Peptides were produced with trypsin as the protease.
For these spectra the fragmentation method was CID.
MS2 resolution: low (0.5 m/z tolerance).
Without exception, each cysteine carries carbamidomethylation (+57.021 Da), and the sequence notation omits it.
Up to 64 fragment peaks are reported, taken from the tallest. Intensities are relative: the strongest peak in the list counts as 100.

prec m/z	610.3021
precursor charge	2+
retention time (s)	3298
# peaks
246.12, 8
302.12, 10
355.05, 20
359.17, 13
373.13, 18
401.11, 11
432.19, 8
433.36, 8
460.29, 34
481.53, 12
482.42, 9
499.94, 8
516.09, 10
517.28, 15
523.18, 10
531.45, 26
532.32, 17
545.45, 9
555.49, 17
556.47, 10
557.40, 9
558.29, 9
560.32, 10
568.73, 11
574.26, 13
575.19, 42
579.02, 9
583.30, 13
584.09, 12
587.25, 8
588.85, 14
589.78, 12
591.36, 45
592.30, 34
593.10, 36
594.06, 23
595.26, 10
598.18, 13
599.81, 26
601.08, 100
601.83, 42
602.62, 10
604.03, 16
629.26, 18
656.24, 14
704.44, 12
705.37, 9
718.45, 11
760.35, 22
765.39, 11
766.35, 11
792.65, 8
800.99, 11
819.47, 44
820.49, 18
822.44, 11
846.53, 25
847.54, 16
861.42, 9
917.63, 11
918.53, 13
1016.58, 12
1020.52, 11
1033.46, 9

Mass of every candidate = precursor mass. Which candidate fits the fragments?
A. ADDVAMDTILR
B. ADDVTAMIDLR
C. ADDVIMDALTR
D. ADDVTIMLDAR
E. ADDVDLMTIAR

It is E, ADDVDLMTIAR. Counting the matched b and y ions gives 8 for A, 10 for B, 9 for C, 9 for D and 16 for E.

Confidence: near certain, 99%
Explained peaks:
y2 246.12
y3 359.17
y4 460.29
y5 591.36
y6 704.44
y7 819.47
y8 918.53
y9 1033.46
y9++ 517.28
y10++ 575.19
b3 302.12
b4 401.11
b6 629.26
b7 760.35
b8 861.42
y9-NH3 1016.58
a4 373.13
prec-H2O++ 601.08
y7 iso1 820.49